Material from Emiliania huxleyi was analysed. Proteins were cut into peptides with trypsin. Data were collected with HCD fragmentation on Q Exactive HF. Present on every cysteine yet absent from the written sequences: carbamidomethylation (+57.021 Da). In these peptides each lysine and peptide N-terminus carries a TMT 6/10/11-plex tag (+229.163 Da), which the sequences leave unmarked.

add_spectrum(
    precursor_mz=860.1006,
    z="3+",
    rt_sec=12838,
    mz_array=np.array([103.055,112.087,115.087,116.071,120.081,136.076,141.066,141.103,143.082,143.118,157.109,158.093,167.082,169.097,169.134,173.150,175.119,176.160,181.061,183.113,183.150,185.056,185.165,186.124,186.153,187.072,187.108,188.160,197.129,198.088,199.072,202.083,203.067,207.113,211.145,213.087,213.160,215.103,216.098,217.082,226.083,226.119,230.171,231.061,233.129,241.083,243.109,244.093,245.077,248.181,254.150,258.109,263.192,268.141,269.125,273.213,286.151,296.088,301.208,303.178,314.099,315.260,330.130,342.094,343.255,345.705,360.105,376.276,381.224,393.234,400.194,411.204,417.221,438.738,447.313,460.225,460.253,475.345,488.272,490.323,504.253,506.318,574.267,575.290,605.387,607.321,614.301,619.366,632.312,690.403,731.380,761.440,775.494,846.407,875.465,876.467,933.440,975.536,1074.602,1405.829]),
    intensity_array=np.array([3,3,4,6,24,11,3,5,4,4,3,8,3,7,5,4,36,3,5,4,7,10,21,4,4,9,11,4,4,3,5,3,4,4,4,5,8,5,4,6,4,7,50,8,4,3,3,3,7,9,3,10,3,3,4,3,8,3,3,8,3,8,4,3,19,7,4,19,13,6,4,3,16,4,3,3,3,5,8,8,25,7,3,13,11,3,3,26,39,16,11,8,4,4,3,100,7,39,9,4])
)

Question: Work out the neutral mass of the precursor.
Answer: (m/z − 1.00728) × 3 = 2577.280 Da.

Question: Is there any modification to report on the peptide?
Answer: No, nothing to report.

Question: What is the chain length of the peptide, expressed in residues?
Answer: The peptide has 22 residues.

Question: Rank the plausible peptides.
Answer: LFEAADVVLVDDESDVGASNQR (0.99)

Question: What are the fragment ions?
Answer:
- 876.467: b6
- 230.171: tag ion
- 632.312: y6
- 975.536: b7
- 175.119: y1
- 619.366: b3
- 504.253: y4
- 120.081: imm F
- 185.165: internal VL-CO
- 343.255: b1
- 417.221: y3
- 690.403: b4
- 575.290: y5
- 731.380: y7
- 187.108: internal DV-CO
- 185.056: internal SD-H2O
- 258.109: internal AAD
- 187.072: internal AD
- 1074.602: b8
- 213.160: internal VL
- 231.061: internal DD
- 286.151: y2-NH3
- 303.178: y2
- 761.440: b5
- 158.093: y1-NH3
- 490.323: b2
- 315.260: a1
- 245.077: internal DE
- 933.440: y9
- 217.082: internal ES
- 215.103: internal DV
- 199.072: internal ES-H2O
- 360.105: internal DDE
- 400.194: y3-NH3
- 115.087: internal AA-CO
- 203.067: internal SD
- 330.130: internal VDD
- 143.082: internal AA
- 846.407: y8
- 216.098: internal GAS
- 112.087: imm R-NH3
- 157.109: y1-H2O
- 342.094: internal DDE-H2O
- 198.088: internal GAS-H2O
- 243.109: internal NQ
- 614.301: y6-H2O
- 202.083: internal SN